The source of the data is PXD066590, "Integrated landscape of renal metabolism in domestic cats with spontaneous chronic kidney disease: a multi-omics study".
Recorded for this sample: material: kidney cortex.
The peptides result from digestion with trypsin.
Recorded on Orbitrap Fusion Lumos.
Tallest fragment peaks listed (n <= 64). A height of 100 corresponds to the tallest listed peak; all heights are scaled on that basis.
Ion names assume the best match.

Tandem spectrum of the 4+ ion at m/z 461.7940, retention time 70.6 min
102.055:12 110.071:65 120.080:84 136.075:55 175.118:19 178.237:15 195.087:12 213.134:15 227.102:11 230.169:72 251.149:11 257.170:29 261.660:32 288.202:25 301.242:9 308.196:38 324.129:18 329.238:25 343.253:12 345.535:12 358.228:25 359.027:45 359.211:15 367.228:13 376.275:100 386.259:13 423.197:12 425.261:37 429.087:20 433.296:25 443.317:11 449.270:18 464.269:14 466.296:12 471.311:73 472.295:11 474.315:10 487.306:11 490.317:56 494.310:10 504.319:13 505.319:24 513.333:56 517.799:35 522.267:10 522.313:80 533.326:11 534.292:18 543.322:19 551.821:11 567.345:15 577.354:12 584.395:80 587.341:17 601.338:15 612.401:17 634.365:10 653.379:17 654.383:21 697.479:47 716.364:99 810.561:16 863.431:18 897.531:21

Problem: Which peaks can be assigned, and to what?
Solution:
ion	m/z
y1	376.28
y2	513.33
y2++	257.17
y3	612.40
y6	897.53
y6++	449.27
y7++	517.80
y7+++	345.54
b2	358.23
b3	471.31
b4	584.40
b5	697.48
b6	810.56
b7++	474.32
b9++	567.35
a3	443.32
HGE internal	324.13
HGEV internal	423.20
immonium E	102.06
immonium H	110.07
tag ion	230.17

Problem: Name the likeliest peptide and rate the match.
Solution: [+229.1629]-GALILIHGEVVHK[+229.1629] (99%)
Another precursor seems to contribute: [+229.1629]-IEEDFPHIR/3 at m/z 462.25, with y1 175.12, y2 288.20, y3 425.26, b2 472.30, y4 522.31, b3 601.34, b4 716.36, b5 863.43